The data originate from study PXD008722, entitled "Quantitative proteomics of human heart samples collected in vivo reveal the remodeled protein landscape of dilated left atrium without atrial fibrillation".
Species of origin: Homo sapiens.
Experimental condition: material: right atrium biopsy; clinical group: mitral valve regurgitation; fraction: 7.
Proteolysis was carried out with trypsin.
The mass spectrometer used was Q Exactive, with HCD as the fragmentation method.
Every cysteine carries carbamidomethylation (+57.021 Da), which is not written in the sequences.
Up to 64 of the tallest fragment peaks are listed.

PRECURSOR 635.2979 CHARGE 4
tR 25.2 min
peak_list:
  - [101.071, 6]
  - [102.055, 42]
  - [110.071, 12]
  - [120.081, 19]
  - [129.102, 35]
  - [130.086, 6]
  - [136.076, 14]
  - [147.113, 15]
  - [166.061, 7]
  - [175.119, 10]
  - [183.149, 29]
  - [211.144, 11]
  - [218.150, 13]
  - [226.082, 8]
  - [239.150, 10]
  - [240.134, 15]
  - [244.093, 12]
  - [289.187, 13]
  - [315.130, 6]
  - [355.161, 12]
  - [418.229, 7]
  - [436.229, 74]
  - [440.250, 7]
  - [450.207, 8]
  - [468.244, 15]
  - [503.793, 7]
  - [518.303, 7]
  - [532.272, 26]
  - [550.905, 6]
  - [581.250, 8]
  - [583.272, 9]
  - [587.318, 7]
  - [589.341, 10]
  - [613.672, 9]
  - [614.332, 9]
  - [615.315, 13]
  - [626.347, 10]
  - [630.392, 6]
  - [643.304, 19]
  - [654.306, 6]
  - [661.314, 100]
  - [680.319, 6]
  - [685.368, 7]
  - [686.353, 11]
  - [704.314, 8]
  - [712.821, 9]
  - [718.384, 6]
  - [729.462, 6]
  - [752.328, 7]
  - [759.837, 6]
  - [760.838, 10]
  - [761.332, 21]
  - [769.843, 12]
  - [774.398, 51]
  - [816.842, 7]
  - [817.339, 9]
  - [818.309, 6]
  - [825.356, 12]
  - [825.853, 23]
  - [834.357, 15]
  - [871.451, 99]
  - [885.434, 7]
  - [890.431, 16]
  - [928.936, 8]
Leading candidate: QKDIFAM[+15.9949]DDKSENEPIENEAAK
Confidence: 99%
Could also be: none found
Mods: oxidation on M7 | Formula: C106H168N28O42S | Cleavages seen: 10 of 21 | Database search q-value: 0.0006 | Taxon: Homo sapiens | Precursor neutral mass: 2537.162 Da
Ion assignments:
147.113 y1
218.150 y2
289.187 y3
418.229 y4
532.272 y5
661.314 y6
774.398 y7
871.451 y8
436.229 y8++
712.821 b12++
769.843 b13++
834.357 b14++
129.102 y1-H2O
130.086 y1-NH3
643.304 y6-H2O
239.150 b2-H2O
240.134 b2-NH3
120.081 b2-H2O++
355.161 b3-NH3
468.244 b4-NH3
614.332 b5-H2O
615.315 b5-NH3
685.368 b6-H2O
686.353 b6-NH3
704.314 b12-NH3++
760.838 b13-H2O++
825.356 b14-H2O++
825.853 b14-NH3++
101.071 a1
183.149 internal-PI-CO
211.144 internal-PI
226.082 internal-EN-H2O
244.093 internal-EN
315.130 internal-NEA
583.272 internal-PIENE
654.306 internal-PIENEA
102.055 Imm-E